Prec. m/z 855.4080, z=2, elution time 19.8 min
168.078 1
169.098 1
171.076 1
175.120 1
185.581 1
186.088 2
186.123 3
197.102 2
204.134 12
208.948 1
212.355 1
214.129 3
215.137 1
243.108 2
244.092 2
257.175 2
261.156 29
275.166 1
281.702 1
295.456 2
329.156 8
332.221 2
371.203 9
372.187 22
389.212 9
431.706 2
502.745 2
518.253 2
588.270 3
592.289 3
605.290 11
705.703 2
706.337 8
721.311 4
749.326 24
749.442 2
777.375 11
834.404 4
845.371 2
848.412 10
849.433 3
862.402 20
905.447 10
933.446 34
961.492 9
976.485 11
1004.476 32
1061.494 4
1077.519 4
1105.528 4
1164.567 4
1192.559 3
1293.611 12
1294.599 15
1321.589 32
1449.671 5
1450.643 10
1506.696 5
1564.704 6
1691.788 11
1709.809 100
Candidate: GRDQYELAATSEQGGK (confidence 99%)
Formula: C70H112N22O28 | Error: -0.1 ppm | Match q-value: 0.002 | Precursor neutral mass: 1708.801 Da
Annotated peaks: 186.088 is internal QG, 186.123 is y2-H2O+, 197.102 is b2-NH3+, 204.134 is y2+, 214.129 is b2+, 243.108 is internal QGG, 244.092 is internal DQ, 261.156 is y3+, 329.156 is b3+, 371.203 is y4-H2O+, 372.187 is y4-NH3+, 389.212 is y4+, 502.745 is b9++, 518.253 is y5+, 588.270 is y6-NH3+, 605.290 is y6+, 706.337 is y7+, 749.326 is b6+, 777.375 is y8+, 845.371 is b7-NH3+, 848.412 is y9+, 862.402 is b7+, 905.447 is a8+, 933.446 is b8+, 961.492 is y10+, 976.485 is a9+, 1004.476 is b9+, 1105.528 is b10+, 1164.567 is a11+, 1192.559 is b11+, 1293.611 is a12+, 1321.589 is b12+, 1449.671 is b13+, 1506.696 is b14+, 1709.809 is parent+

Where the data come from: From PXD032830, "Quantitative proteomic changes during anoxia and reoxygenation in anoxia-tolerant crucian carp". The sample: organism: Carassius carassius. Digestion protease: trypsin. What were the spectra measured on? Q Exactive.